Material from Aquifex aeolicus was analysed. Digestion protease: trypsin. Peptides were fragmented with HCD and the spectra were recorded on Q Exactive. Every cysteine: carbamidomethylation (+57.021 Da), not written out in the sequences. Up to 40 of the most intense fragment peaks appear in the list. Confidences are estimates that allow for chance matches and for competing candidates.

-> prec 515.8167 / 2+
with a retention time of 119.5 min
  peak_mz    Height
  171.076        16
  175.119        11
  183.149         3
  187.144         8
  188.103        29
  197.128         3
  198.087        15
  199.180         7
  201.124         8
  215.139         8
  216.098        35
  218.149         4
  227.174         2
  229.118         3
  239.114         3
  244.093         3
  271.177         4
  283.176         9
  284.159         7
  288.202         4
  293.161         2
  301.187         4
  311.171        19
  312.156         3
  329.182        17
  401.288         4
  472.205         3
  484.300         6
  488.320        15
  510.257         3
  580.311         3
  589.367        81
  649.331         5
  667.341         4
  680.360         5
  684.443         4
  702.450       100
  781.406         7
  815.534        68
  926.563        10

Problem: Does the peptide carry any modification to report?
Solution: No, nothing to report.

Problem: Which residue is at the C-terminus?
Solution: Residue: arginine (R).

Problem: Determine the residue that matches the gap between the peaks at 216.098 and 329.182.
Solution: A gap of 113.084 fits leucine or isoleucine (L/I), residue mass 113.084.

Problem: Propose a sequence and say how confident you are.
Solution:
* NTLITSLLR (0.99)

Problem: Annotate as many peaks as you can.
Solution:
- 702.450: y(6)+
- 589.367: y(5)+
- 815.534: y(7)+
- 216.098: b(2)+
- 188.103: a(2)+
- 311.171: b(3)-H2O+
- 329.182: b(3)+
- 198.087: b(2)-H2O+
- 488.320: y(4)+
- 175.119: y(1)+
- 201.124: internal-SL
- 187.144: internal-TL-CO
- 215.139: internal-TL
- 199.180: internal-LI-CO
- 684.443: y(6)-H2O+
- 288.202: y(2)+
- 271.177: y(2)-NH3+
- 401.288: y(3)+
- 301.187: a(3)+
- 197.128: internal-TL-H2O
- 312.156: b(3)-NH3+
- 227.174: internal-LI
Probably mixed in: HTIIDSVTGLYEAK, 3+, precursor 516.28. Ions: y(2)+ 218.149, b(2)+ 239.114, y(4)+ 510.257, b(5)+ 580.311, b(6)+ 667.341, y(6)+ 680.360, y(7)+ 781.406